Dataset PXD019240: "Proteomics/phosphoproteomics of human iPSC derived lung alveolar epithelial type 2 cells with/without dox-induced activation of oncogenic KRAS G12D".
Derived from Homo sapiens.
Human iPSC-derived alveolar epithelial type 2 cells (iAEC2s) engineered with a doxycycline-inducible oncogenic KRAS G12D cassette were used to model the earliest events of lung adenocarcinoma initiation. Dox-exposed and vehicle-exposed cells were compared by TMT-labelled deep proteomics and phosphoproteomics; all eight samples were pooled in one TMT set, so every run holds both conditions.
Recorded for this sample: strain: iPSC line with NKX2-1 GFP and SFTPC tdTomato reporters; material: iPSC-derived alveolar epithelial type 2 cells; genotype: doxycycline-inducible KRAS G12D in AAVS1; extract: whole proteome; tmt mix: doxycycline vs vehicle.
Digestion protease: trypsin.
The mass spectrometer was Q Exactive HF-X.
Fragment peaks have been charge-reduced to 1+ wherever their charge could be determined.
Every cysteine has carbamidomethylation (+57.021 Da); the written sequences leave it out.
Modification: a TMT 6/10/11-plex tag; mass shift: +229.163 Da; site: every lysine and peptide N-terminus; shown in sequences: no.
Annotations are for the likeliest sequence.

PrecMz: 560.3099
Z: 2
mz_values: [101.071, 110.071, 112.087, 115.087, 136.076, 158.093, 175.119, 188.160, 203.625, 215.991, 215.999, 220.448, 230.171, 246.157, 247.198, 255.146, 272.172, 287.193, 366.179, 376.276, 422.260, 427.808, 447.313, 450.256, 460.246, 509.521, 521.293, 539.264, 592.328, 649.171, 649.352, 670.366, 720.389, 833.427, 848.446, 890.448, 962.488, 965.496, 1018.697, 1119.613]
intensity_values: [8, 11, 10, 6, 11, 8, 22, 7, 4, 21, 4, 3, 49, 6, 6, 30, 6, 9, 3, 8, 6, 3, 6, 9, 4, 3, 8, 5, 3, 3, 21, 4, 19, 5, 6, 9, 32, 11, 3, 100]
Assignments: 101.071 Imm-Q | 112.087 Imm-R-NH3 | 136.076 Imm-Y | 158.093 y1-NH3 | 175.119 y1 | 230.171 cleaved tag | 255.146 y2-NH3 | 272.172 y2 | 287.193 b1 | 422.260 a2 | 450.256 b2 | 521.293 b3 | 592.328 b4 | 649.352 b5 | 670.366 y7 | 720.389 b6 | 833.427 y8 | 848.446 b7 | 1119.613 parent
Likeliest peptide: GYAAGAQPR (99%)
Modifications: only the fixed ones; Formula: C46[13C]4H79N14[15N]O14; Source protein: E3 ubiquitin-protein ligase RBBP6 (RBBP6, Q7Z6E9); Protein's organism: Homo sapiens; Neutral mass: 1118.605 Da; Order not fixed by the main ion series: none